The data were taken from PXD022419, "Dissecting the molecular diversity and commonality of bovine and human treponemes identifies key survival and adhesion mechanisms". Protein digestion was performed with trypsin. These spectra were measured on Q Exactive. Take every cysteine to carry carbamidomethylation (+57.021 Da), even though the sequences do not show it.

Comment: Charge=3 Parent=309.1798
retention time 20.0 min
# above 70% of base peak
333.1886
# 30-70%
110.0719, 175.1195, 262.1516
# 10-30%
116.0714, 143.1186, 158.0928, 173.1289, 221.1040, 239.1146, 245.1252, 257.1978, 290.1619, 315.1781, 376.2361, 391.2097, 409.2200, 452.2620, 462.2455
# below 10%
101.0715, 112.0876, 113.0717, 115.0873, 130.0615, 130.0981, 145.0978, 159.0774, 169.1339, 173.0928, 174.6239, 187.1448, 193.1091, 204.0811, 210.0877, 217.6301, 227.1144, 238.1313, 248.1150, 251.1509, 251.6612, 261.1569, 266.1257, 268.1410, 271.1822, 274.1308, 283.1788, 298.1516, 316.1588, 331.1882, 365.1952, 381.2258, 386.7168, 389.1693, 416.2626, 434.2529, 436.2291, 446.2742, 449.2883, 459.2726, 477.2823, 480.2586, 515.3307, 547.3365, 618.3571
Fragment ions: 175.1195 y(1), 262.1516 y(2), 333.1886 y(3), 446.2742 y(4), 618.3571 y(6), 409.2200 b(4), 480.2586 b(5), 158.0928 y(1)-NH3, 245.1252 y(2)-NH3, 315.1781 y(3)-H2O, 316.1588 y(3)-NH3, 290.1619 b(3)-H2O, 391.2097 b(4)-H2O, 462.2455 b(5)-H2O, 143.1186 a(2), 381.2258 a(4), 452.2620 a(5), 145.0978 internal TA-CO, 159.0774 internal AS, 173.0928 internal TA, 221.1040 internal HT-H2O, 239.1146 internal HT, 251.1509 internal IH, 110.0719 imm. H, 112.0876 imm. R-NH3
Leading candidate: GIHTAIASR
How sure: 99%
Modified residues: none
Monoisotopic mass: 924.5141 Da
Error: +3.7 ppm
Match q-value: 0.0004
Precursor neutral mass: 924.518 Da
Order not fixed by the main ion series: G1-H3